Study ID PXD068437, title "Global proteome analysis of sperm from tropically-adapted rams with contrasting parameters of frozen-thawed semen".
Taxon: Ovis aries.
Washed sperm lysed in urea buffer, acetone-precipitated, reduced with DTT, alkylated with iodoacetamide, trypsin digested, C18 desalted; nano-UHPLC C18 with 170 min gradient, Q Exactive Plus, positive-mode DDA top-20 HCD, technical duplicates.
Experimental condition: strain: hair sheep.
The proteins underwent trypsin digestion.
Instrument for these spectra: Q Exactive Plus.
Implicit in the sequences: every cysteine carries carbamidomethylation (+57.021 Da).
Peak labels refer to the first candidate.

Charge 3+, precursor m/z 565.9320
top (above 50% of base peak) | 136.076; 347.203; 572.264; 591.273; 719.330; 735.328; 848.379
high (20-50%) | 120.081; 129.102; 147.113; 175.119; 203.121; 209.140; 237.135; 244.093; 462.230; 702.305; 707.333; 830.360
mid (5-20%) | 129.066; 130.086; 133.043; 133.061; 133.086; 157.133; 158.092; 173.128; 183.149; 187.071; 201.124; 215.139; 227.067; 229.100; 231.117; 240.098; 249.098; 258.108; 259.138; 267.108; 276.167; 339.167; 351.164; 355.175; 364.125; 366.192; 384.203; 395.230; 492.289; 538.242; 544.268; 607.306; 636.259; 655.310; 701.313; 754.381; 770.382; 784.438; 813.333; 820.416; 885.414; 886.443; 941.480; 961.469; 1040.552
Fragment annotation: 175.119 = y1 +R, 276.167 = y2 +T, 347.203 = y3 +A, 462.230 = y4 +D, 591.273 = y5 +E, 719.330 = y6 +Q, 848.379 = y7 +E, 237.135 = b2 +HV, 384.203 = b3 +F, 572.264 = b5 +MG, 735.328 = b6 +Y, 158.092 = y1-NH3, 259.138 = y2-NH3, 701.313 = y6-H2O, 702.305 = y6-NH3, 351.164 = y6-H2O^2+, 830.360 = y7-H2O, 366.192 = b3-H2O, 209.140 = a2, 544.268 = a5, 707.333 = a6, 187.071 = int(DA), 240.098 = int(EQ-H2O), 258.108 = int(EQ), 120.081 = imm. F, 136.076 = imm. Y
Sequence: HVFMGYLEQEDATR [almost certain, 99%]
Mods: none; Chemical formula: C74H110N20O24S; Share of listed intensity explained: 66%; Bonds covered: 11 of 13; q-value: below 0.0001